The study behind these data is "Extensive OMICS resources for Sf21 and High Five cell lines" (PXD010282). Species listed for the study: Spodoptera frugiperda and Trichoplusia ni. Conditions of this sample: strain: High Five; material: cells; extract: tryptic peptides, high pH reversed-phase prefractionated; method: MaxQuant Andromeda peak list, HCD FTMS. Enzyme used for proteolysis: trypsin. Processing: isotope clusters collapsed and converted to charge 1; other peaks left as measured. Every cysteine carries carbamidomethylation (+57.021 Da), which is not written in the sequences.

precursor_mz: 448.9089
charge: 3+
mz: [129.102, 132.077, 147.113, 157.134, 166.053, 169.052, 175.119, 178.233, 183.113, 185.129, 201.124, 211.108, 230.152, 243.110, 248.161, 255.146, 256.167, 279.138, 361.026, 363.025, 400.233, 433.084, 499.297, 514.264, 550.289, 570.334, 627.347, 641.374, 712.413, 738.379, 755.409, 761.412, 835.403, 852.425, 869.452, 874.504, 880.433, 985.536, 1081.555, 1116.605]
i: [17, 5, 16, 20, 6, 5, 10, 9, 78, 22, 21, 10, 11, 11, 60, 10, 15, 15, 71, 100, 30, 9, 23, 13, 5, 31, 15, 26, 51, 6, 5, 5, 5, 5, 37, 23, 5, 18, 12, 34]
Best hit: EVNQLIREDTK
Conf.: very high, 99%
Lower-ranked matches: none
Error: +0.3 ppm
Matched intensity: 27%
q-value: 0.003
Residues whose order the peaks leave open: E1-V2, N3-Q4, I6-D9
Fragment annotation:
| m/z | ion |
|---|---|
| 147.113 | y1 |
| 248.161 | y2 |
| 761.412 | y6 |
| 874.504 | y7 |
| 1116.605 | y9 |
| 129.102 | y1-18 |
| 230.152 | y2-18 |
| 985.536 | y8-17 |
| 550.289 | y9-17^2 |
| 211.108 | b2-18 |
| 201.124 | a2 |
| 514.264 | IRED internal |